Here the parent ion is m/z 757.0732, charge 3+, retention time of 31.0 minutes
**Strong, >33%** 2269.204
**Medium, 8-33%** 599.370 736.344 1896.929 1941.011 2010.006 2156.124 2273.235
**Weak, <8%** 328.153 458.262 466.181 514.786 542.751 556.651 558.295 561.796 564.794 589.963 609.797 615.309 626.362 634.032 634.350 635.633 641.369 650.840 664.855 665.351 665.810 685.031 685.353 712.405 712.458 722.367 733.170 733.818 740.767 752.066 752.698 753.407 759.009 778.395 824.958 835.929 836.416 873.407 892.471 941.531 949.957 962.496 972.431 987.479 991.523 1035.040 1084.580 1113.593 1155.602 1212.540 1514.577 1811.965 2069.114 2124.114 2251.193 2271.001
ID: LSKEYDHIKDVNDLPELLK
Reliability: 0.99
Not ruled out: -
Mods: none | Theoretical neutral mass: 2268.2002 Da | Error: -1.1 ppm | Backbone bonds with an ion: 13 of 18 | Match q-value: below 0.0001 | From protein: Inorganic pyrophosphatase (ppa, P0A7B0) | Taxon: Escherichia coli | Order not fixed by the main ion series: I8-D10, N12-D13, P15-E16, L18-K19
Peak annotations:
458.262	b_4
599.370	y_5
615.309	b_10++
664.855	b_11++
665.351	b_11++ isotope
712.458	y_6
736.344	b_6
824.958	y_14++
835.929	b_14++
873.407	b_7
941.531	y_8
962.496	y_16-NH3++
1035.040	y_17++
1811.965	y_15
1896.929	b_16
1941.011	y_16
2010.006	b_17
2069.114	y_17
2156.124	y_18
2269.204	precursor

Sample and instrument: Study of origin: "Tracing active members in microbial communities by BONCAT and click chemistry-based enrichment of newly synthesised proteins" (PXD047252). The study covers Saccharomyces cerevisiae and Escherichia coli str. K-12 substr. W3110. Recorded for this sample: extract: newly synthesised protein eluate (amino acid-blocked streptavidin beads). Enzymatic digestion was performed using trypsin. Source instrument: Bruker Daltonics timsTOF series.